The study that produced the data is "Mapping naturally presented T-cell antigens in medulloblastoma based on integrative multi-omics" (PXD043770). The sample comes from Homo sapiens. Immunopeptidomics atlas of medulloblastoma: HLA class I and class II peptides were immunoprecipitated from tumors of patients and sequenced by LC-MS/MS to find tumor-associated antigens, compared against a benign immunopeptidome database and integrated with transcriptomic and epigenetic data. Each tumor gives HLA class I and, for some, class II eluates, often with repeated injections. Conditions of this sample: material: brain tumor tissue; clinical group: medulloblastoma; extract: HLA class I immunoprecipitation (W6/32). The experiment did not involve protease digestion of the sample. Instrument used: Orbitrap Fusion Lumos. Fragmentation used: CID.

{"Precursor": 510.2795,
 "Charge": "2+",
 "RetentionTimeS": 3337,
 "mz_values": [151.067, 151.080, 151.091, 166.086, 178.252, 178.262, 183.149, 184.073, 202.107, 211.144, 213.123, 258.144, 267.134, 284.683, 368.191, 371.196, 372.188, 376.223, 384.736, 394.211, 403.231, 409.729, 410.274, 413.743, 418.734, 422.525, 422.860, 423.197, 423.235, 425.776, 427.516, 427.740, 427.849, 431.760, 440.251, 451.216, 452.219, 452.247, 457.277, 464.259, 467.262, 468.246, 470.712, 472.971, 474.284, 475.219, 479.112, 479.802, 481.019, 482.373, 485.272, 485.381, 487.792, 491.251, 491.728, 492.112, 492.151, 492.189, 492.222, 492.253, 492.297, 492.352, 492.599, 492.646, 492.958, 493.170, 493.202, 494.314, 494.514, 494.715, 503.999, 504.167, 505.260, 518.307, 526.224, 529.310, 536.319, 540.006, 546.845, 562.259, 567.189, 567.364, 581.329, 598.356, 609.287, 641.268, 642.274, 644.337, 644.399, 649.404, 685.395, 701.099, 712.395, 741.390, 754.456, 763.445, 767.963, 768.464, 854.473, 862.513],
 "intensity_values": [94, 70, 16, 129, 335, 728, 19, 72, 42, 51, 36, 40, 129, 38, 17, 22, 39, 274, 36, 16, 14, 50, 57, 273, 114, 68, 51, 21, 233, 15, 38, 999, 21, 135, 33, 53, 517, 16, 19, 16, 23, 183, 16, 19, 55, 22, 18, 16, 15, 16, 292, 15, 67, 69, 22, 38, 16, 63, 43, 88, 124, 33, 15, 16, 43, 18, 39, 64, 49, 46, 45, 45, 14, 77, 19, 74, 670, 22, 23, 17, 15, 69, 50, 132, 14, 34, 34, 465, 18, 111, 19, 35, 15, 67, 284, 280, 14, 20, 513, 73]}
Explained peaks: 166.086 y1 +F, 376.223 y3 +PL, 491.251 y4 +D, 529.310 b5, 644.337 b6 +D, 741.390 b7 +P, 371.196 b7 2+, 854.473 b8 +L, 427.740 b8 2+, 418.734 b8-H2O 2+
Best candidate: TTRGLDPLF, 90%
PTMs: none
Calculated mass: 1018.5447 Da
Explained intensity: 28%
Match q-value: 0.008
Source protein: Integrator complex subunit 4 (INTS4, Q96HW7)
Species: Homo sapiens